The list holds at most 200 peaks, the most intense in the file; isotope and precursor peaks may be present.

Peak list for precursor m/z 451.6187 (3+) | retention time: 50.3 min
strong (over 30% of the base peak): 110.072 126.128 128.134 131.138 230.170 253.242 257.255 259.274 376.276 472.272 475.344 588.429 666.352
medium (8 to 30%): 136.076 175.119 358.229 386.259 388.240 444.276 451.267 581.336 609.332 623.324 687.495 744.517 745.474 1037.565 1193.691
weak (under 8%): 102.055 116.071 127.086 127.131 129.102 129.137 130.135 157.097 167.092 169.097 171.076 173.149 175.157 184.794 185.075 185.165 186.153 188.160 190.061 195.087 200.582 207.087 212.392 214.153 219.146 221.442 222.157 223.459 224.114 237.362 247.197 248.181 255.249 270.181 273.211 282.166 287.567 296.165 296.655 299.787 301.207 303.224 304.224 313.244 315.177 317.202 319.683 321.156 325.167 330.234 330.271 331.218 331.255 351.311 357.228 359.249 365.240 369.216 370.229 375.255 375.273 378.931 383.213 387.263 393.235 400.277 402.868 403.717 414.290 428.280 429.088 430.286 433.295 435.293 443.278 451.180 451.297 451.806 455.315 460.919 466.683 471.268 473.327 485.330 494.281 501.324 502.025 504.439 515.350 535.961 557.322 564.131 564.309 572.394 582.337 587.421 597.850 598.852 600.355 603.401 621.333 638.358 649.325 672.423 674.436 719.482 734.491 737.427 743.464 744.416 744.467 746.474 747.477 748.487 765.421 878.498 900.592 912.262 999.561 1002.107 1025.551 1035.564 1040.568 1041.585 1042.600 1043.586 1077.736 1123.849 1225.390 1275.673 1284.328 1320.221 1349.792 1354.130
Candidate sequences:
1) [+229.1629]-QNHGVLVK[+229.1629] (confidence 0.99)
Modifications: a TMT 6/10/11-plex tag on the N-terminus and a TMT 6/10/11-plex tag on K8 | Calculated monoisotopic mass: 1351.8342 Da | Cleavages seen: 7 of 7 | Protein's organism: Mytilus galloprovincialis | Neutral mass: 1351.834 Da
Peak identities:
- 376.276: y_1
- 475.344: y_2
- 588.429: y_3
- 687.495: y_4
- 744.517: y_5
- 358.229: b_1
- 472.272: b_2
- 609.332: b_3
- 666.352: b_4
- 765.421: b_5
- 383.213: b_5++
- 878.498: b_6
- 359.249: y_1-NH3
- 296.165: b_3-H2O++
- 296.655: b_3-NH3++
- 649.325: b_4-NH3
- 325.167: b_4-NH3++
- 330.234: a_1
- 444.276: a_2
- 581.336: a_3
- 638.358: a_4
- 737.427: a_5
- 129.102: GV-CO internal
- 157.097: GV internal
- 167.092: HG-CO internal
- 195.087: HG internal
- 270.181: GVL internal
- 110.072: imm. H
- 230.170: whole tag
- 126.128: reporter ion
- 127.131: reporter ion
- 128.134: reporter ion
- 129.137: reporter ion
- 130.135: reporter ion
- 131.138: reporter ion
- 582.337: a_3 isotope

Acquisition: Sample: Mytilus galloprovincialis. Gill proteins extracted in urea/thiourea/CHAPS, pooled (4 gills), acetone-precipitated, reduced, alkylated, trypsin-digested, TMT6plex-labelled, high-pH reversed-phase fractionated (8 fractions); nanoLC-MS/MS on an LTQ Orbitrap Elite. Recorded for this sample: run type: fraction series; material: gills; mixed conditions: control, solvent control (acetone) and TDCPP 10 µg/L at 7 and 28 days; extract: high pH reversed-phase peptide fraction; fraction: fraction 5. Proteolysis: trypsin. Acquired on LTQ Orbitrap Elite.